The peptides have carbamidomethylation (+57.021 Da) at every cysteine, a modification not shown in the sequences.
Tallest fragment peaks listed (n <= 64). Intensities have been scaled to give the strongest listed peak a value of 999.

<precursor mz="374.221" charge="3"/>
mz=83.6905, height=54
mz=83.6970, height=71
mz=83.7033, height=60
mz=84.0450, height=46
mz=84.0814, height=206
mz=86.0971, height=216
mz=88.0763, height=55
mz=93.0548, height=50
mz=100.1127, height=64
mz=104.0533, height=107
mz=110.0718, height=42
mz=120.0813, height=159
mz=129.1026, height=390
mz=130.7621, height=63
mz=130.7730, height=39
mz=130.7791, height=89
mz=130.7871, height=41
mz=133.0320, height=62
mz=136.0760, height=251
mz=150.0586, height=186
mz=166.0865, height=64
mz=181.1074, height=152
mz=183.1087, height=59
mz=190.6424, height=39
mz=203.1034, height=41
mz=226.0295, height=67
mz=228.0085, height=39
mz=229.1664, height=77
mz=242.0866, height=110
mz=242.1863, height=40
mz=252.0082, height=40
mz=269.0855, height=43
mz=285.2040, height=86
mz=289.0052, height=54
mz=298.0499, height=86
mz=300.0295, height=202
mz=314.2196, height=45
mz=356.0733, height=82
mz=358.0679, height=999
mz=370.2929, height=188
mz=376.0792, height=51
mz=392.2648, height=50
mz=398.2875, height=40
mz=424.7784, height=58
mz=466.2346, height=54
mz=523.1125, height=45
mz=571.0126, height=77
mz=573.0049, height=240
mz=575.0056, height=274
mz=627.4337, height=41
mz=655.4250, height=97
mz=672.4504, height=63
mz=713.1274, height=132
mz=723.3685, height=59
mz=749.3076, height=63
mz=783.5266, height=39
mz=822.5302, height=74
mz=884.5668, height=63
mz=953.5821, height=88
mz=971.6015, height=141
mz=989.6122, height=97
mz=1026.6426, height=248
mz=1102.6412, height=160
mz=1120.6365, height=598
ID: RKISGLKTSM [0.99]
Modifications: none
Molecular formula: C47H89N15O14S
Theoretical neutral mass: 1119.6434 Da
Explained intensity: 22%
Backbone bonds with an ion: 6 of 9
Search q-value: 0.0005
Protein's organism: Homo sapiens
Marked peaks:
  84.08 imm(K-17)
  86.10 imm(L/I)
  104.05 imm(M)
  150.06 y1
  190.64 b3-18^2
  285.20 b2
  370.29 a3
  392.26 b7^2
  398.29 b3
  466.23 y4
  627.43 a6
  655.43 b6
  723.37 y7
  783.53 b7
  884.57 b8
  953.58 b9-18
  971.60 b9

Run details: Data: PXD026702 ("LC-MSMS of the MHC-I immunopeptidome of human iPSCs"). The origin of the sample is Homo sapiens. Proteolytic digestion was not part of the sample preparation. Acquired on Q Exactive HF.